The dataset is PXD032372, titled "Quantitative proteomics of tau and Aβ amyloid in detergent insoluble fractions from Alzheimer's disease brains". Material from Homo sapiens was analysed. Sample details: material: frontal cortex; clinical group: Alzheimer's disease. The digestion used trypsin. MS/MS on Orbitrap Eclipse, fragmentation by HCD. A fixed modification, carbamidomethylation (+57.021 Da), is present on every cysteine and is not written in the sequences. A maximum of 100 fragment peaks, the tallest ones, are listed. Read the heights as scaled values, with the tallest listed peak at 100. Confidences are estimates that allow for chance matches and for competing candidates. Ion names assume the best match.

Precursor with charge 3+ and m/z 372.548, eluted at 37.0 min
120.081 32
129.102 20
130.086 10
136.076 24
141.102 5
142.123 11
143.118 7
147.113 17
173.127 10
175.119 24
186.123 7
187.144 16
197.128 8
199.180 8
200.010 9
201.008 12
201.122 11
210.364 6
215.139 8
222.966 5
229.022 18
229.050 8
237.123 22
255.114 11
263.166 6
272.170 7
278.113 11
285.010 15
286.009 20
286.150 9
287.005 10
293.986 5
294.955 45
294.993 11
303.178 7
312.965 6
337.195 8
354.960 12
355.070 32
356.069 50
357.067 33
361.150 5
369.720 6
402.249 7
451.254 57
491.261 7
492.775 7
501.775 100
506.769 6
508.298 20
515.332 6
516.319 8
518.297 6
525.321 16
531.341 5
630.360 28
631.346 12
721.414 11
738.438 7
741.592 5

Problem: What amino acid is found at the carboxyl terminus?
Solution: Arginine (R).

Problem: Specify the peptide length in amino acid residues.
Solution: Peptide length = 9 residues.

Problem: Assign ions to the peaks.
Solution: 175.119 -> y1 +R, 272.170 -> y2 +P, 525.321 -> y4 +PR, 263.166 -> y4^2, 738.438 -> y6 +NV, 369.720 -> y6^2, 451.254 -> y7^2 +Y, 501.775 -> y8^2 +T, 215.139 -> b2 +IT, 508.298 -> y4-17, 721.414 -> y6-17, 492.775 -> y8-18^2, 197.128 -> b2-18, 187.144 -> a2, 136.076 -> immonium Y

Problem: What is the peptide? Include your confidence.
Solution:
1. ITYNVPRPR (firm)

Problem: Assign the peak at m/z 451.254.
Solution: What appears at m/z 451.254 is y7^2, namely the last 7 residues (YNVPRPR), charge 2+.